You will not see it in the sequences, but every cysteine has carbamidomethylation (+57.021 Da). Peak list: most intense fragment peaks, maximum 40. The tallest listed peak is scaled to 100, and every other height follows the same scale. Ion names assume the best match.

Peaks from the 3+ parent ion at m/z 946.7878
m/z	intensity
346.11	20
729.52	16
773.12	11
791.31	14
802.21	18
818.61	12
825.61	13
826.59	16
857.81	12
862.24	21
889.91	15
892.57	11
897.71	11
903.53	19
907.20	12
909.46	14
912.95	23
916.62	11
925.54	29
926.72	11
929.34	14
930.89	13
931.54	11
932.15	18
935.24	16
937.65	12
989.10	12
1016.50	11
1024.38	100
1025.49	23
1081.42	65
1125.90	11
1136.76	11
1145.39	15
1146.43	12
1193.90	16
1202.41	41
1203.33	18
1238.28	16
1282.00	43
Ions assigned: 825.61: y21+++ | 857.81: y14++ or b15++ | 903.53: y23+++ | 930.89: y15++ | 1024.38: y17++ | 1202.41: y20++ or b21++
First choice: [+43.0058]-SFSADQIADFKEAFLLFDRTGECK
Confidence: less likely, 30%
Measured neutral mass: 2837.342 Da

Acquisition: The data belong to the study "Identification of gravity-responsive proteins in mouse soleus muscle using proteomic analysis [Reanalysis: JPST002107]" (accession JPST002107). Biological source: Mus musculus. Peptides were produced with trypsin as the protease. Instrument used: LTQ Orbitrap Elite. Fragmentation used: CID. MS2 resolution: low (0.5 m/z tolerance).